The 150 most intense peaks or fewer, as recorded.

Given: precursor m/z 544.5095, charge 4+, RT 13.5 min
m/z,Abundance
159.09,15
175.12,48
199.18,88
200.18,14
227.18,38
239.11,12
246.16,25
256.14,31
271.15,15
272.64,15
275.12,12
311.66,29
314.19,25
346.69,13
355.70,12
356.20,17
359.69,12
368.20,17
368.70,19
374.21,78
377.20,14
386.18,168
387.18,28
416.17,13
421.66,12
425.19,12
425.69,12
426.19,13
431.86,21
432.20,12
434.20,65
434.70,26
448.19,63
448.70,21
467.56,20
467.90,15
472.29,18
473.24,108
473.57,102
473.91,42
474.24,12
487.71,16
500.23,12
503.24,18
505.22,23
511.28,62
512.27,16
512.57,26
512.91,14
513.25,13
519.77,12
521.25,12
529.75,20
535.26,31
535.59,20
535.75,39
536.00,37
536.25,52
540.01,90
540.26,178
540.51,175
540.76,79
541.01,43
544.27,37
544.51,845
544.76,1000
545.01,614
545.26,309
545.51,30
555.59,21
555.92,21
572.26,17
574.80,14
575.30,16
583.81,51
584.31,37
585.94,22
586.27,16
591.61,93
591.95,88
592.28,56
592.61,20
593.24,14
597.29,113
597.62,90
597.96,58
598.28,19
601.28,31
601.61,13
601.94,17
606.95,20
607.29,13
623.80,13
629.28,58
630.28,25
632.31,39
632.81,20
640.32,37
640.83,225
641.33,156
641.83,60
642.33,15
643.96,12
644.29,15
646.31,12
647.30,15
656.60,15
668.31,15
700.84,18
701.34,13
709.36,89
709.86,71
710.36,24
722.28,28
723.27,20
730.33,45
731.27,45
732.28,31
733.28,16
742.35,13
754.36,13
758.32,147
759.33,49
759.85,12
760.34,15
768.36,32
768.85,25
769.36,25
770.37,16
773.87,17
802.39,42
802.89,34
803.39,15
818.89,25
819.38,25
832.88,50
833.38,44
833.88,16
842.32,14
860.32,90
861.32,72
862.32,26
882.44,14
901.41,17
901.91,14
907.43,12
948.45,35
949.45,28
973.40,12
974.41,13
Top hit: GGRDWGEHNQRLEEHQAR
Assignment confidence: secure
Modifications: none; Theoretical neutral mass: 2174.0114 Da; Matched intensity: 79%; Cleavages seen: 14 of 17; From protein: Scaffold attachment factor B2 (SAFB2, Q14151); Residues: 843-860
Assigned peaks:
immonium W 159.09
y1 175.12
y2 246.16
y4^2 256.14
b3 271.15
y5-H2O^2 311.66
y3-H2O 356.20
y3 374.21
b4 386.18
b4 isotope 387.18
b11^3 431.86
b11^3 isotope 432.20
b8^2 448.19
b8^2 isotope 448.70
y11^3 473.24
y11^3 isotope 473.57
y11^3 2nd isotope 473.91
y11^3 3rd isotope 474.24
b9^2 505.22
y4 511.28
b13^3 512.57
b13^3 isotope 512.91
y8^2 519.77
y13^3 535.26
y13^3 isotope 535.59
prec-H2O^4 540.01
prec-NH3^4 540.26
prec-NH3^4 isotope 540.51
prec-NH3^4 2nd isotope 540.76
prec-NH3^4 3rd isotope 541.01
a5 544.27
prec^4 544.51
prec^4 isotope 544.76
prec^4 2nd isotope 545.01
prec^4 3rd isotope 545.26
b14^3 555.59
b14^3 isotope 555.92
b5 572.26
y9-H2O^2 574.80
y9-NH3^2 575.30
y9^2 583.81
y9^2 isotope 584.31
y14^3 597.29
y14^3 isotope 597.62
y14^3 2nd isotope 597.96
b15^3 601.28
b15^3 isotope 601.61
b15^3 2nd isotope 601.94
b6 629.28
b6 isotope 630.28
y10-NH3^2 632.31
y10-NH3^2 isotope 632.81
y5 640.32
y10^2 640.83
y10^2 isotope 641.33
y10^2 2nd isotope 641.83
y10^2 3rd isotope 642.33
b16^3 643.96
b16^3 isotope 644.29
b11^2 647.30
y11-NH3^2 700.84
y11-NH3^2 isotope 701.34
y11^2 709.36
y11^2 isotope 709.86
y11^2 2nd isotope 710.36
a7 730.33
b7 758.32
b7 isotope 759.33
b13-NH3^2 759.85
b13^2 768.36
b13^2 isotope 768.85
b13^2 2nd isotope 769.36
y12^2 773.87
y13^2 802.39
y13^2 isotope 802.89
y13^2 2nd isotope 803.39
b14^2 832.88
b14^2 isotope 833.38
b14^2 2nd isotope 833.88
y7 882.44
b15^2 901.41
b15^2 isotope 901.91

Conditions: Organism: Homo sapiens. The enzyme used for digestion was trypsin. The technique used to fragment the peptides was HCD.